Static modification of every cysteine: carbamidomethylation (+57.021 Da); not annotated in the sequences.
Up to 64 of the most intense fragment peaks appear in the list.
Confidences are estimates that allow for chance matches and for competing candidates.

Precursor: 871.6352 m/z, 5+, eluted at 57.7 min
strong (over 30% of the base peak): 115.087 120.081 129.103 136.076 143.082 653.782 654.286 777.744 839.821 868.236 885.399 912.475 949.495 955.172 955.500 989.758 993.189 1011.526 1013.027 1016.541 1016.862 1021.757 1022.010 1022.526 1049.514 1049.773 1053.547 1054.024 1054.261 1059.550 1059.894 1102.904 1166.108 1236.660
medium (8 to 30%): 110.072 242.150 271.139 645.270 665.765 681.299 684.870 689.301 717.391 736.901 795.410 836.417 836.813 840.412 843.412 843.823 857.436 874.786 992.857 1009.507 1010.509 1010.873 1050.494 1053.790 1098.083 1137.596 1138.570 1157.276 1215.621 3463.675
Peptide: AAQEDKAGNYEEALQLYQHAVQ(+0.98)YFLHVVKYEAQGDKAK, probability 0.85; something unlisted, probability 0.15
Error: +1.2 ppm; Matched intensity: 47%; Backbone bonds with an ion: 15 of 37; From protein: Vacuolar protein sorting-associated protein 4B (VPS4B, O75351); Position in protein: 18-55; Species: Homo sapiens; Neutral mass: 4353.140 Da; Order taken from the database: E4-N9, Q15-H19, A20-V21, Q22-L25, H26-V27, Y30-E31, A32-K38
Identified fragments: 1059.89 y27+++ | 955.50 y24+++ | 1016.86 y26+++ | 993.19 y25+++ | 136.08 immonium Y | 885.40 b9 | 654.29 b12++ isotope | 1102.90 y28+++ | 120.08 immonium F | 129.10 y1-H2O | 653.78 b12++ | 1236.66 y11 | 115.09 a2 | 868.24 precursor-NH3^5 | 1053.55 y18-H2O++ | 143.08 b2 | 1013.03 y17++ | 689.30 b13++ | 736.90 y13++ | 1010.51 y9 isotope | 110.07 immonium H | 271.14 b3 | 1009.51 y9 | 645.27 b12-NH3++ | 1098.08 y19++ | 1137.60 y10 | 242.15 LQ internal | 717.39 y7

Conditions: Sample from Homo sapiens. The protease here was trypsin. Fragmentation was carried out by HCD.